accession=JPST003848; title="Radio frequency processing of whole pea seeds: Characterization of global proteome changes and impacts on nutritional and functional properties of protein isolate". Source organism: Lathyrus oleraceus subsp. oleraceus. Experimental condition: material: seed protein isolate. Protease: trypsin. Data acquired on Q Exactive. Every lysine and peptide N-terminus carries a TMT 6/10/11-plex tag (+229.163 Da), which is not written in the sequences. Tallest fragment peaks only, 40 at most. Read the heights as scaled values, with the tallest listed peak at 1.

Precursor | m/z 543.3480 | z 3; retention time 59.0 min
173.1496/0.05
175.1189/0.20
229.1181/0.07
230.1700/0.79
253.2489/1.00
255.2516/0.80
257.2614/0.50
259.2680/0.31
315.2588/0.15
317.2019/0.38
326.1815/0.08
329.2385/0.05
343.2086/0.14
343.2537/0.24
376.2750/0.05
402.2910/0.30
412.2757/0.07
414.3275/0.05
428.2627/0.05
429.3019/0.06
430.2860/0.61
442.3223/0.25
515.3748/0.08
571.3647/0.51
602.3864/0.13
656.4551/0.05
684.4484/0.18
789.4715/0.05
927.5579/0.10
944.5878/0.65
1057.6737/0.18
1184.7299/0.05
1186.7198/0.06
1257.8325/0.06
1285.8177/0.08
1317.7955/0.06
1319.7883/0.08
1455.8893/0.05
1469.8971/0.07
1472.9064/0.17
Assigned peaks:
230.1700: intact tag
944.5878: y6
571.3647: b3
442.3223: b2
343.2537: b1
175.1189: y1
1057.6737: y7
684.4484: b4
315.2588: a1
343.2086: y3
602.3864: internal PFK
927.5579: y6-NH3
1285.8177: b7
326.1815: y3-NH3
1186.7198: y8
1257.8325: a7
414.3275: a2
656.4551: a4
Sequence: LVEIPFKPAR
Confidence: 99%
Modified residues: only the fixed ones | Error: -0.3 ppm | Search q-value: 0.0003 | Neutral mass: 1627.022 Da | Stretches of unproven order: P5-K7, P8-A9